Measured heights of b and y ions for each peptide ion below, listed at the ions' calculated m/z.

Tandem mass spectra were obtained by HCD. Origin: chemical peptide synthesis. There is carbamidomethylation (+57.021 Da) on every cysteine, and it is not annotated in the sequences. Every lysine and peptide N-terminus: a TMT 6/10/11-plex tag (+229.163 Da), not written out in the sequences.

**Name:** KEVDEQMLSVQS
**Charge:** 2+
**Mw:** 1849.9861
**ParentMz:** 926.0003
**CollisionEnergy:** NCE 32
106.050;2 "y1"
234.108;23 "y2"
333.177;4 "y3"
420.209;1 "y4"
587.428;7 "b1"
594.337;100 "b6^2"
659.857;99 "b7^2"
716.400;58 "b8^2"
759.916;50 "b9^2"
809.450;6 "b10^2"
815.539;4 "b3"
873.479;6 "b11^2"
930.566;13 "b4"
1059.609;5 "b5"
1187.667;11 "b6"
1318.708;8 "b7"
1431.792;5 "b8"
1518.824;4 "b9"

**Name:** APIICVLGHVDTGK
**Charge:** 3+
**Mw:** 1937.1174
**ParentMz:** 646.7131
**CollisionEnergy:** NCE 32
301.207;15 "b1"
376.276;6 "y1"
433.297;17 "y2"
443.253;40 "y6^2"
471.764;23 "y7^2"
511.344;10 "b3"
528.306;10 "y8^2"
534.345;31 "y3"
577.840;4 "y9^2"
595.849;66 "b9^2"
624.428;17 "b4"
645.384;32 "b10^2"
649.372;100 "y4"
657.856;5 "y10^2"
702.897;26 "b11^2"
748.440;63 "y5"
753.421;5 "b12^2"
781.932;1 "b13^2"
784.459;24 "b5"
819.466;19 "y13^2"
883.527;28 "b6"
885.499;13 "y6"
942.521;30 "y7"
996.611;24 "b7"
1053.633;49 "b8"
1055.605;14 "y8"
1154.673;1 "y9"

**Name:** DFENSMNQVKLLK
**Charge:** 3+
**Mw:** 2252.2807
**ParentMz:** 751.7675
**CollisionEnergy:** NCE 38
345.197;57 "b1"
376.276;100 "y1"
480.355;27 "y4^2"
489.360;6 "y2"
492.266;17 "b2"
529.889;14 "y5^2"
593.918;15 "y6^2"
621.308;32 "b3"
650.939;14 "y7^2"
716.460;7 "y8^2"
735.351;31 "b4"
759.976;7 "y9^2"
816.997;11 "y10^2"
822.383;48 "b5"
881.518;10 "y11^2"
939.513;21 "b12^2"
953.424;26 "b6"
955.053;12 "y12^2"
959.702;49 "y4"
1058.770;19 "y5"
1067.467;19 "b7"
1195.525;21 "b8"
1294.594;9 "b9"

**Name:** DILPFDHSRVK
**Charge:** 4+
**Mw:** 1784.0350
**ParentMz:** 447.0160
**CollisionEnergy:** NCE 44
345.197;100 "b1"
359.742;4 "y4^2"
376.276;13 "y1"
428.272;30 "y5^2"
458.281;51 "b2"
475.344;7 "y2"
485.785;6 "y6^2"
559.319;9 "y7^2"
571.365;12 "b3"
607.846;8 "y8^2"

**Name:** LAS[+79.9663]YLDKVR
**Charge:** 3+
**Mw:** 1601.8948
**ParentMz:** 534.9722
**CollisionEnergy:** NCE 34
175.119;38 "y1"
274.187;4 "y2"
316.226;100 "y3^2"
343.254;13 "b1"
373.740;20 "y4^2"
414.291;6 "b2"
430.282;8 "y5^2"
511.813;40 "y6^2"
714.899;5 "b8^2"
746.472;3 "y4"
972.464;2 "b6"